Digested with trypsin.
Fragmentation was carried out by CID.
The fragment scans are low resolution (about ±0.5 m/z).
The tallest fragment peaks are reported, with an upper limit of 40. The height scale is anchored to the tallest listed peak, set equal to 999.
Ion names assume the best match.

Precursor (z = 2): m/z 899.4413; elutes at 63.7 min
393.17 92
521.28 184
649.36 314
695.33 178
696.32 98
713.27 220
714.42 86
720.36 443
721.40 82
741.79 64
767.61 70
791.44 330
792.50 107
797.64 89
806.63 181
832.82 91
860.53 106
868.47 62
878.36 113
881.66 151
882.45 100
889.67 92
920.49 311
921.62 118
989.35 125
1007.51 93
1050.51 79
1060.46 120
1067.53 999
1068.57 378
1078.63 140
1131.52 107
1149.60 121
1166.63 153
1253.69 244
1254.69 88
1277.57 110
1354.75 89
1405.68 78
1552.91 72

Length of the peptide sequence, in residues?
A total of 16 residues.

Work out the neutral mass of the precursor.
1796.868 Da, which is the difference m/z − 1.00728 multiplied by 2.

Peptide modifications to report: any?
No reportable modification.

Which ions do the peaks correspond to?
  393.17 y3
  521.28 y4
  649.36 y5
  713.27 b7-H2O
  720.36 y6
  721.40 y6 13C
  741.79 y13++
  791.44 y7
  792.50 y7 13C
  797.64 y14-H2O++
  806.63 y14++
  860.53 b8-H2O
  878.36 b8
  920.49 y8
  921.62 y8 13C
  1007.51 b9
  1060.46 b10-H2O
  1067.53 y9
  1068.57 y9 13C
  1078.63 b10
  1131.52 b11-H2O
  1149.60 b11
  1166.63 y10
  1253.69 y11
  1254.69 y11 13C
  1277.57 b12
  1354.75 y12
  1405.68 b13
  1552.91 b14

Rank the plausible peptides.
1. SVEQTSVFEAAQQFAR	99%